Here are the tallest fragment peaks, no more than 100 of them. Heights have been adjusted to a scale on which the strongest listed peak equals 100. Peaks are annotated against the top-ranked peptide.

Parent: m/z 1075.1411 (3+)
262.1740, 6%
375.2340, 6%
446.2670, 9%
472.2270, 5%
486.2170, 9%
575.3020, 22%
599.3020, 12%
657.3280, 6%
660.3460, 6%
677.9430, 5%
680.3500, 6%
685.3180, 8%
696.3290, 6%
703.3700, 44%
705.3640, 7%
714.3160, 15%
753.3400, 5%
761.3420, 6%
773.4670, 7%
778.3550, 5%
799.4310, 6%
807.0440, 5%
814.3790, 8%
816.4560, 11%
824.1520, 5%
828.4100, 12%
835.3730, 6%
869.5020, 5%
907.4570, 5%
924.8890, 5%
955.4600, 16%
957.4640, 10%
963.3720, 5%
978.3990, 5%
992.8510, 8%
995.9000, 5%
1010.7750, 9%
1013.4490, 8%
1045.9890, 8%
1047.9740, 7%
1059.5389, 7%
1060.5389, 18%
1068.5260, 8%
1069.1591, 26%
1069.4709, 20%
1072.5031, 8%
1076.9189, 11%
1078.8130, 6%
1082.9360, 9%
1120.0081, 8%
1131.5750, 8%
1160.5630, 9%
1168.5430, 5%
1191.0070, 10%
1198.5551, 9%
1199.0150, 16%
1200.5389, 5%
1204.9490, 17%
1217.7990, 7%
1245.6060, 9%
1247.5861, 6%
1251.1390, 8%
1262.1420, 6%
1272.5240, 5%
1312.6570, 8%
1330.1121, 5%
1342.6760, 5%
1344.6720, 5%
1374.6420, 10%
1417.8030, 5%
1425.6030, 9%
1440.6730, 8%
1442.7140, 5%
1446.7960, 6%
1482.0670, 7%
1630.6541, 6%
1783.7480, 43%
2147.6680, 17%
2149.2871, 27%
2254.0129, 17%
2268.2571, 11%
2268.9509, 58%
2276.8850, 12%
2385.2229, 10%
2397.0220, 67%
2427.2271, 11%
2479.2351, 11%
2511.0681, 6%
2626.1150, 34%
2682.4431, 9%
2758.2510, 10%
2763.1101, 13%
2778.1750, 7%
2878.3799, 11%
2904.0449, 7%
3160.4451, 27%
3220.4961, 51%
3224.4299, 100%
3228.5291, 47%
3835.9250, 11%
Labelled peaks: 375.2340 y3 +LSR, 446.2670 y4 +A, 703.3700 y6 +QE, 816.4560 y7 +I, 1059.5389 y9 +NE, 1245.6060 y11 +DA, 1374.6420 y12 +E, 761.3420 y13²⁺ +M(+15.99), 1783.7480 y15 +DM(+15.99), 1013.4490 y17²⁺ +LE, 2268.9509 y19 +DQ, 2397.0220 y20 +Q, 1199.0150 y20²⁺, 599.3020 b5, 955.4600 b8 +DLQ, 1198.5551 b10 +DQ, 1440.6730 b12 +LE, 2778.1750 b23, 799.4310 y7-NH3, 1425.6030 y24-NH3²⁺, 696.3290 b6-H2O, 1069.4709 p-NH3³⁺, 486.2170 internal DQIE
Suggested sequence: IDQIEDLQDQLEDM(+15.99)M(+15.99)EDANEIQEALSR, confident, 98%
PTMs: oxidation on M14 and oxidation on M15
Chemical formula: C130H211N35O56S2
Monoisotopic mass: 3222.4180 Da
Explained intensity: 31%
Backbone bonds with an ion: 13 of 26
Source protein: Charged multivesicular body protein 5 (CHMP5, Q9NZZ3)
Position in protein: 125-151
Organism: Homo sapiens
Precursor neutral mass: 3222.401 Da
Order not fixed by the main ion series: I1-E5, D6-L7, D9-Q10, L11-E12, D13-M14, D17-A18, N19-E20, Q22-E23, L25-R27

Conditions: Organism of origin: Homo sapiens. Sample details: material: esophageal biopsy. The proteins had been digested by trypsin. Analysis was carried out on timsTOF Pro 2.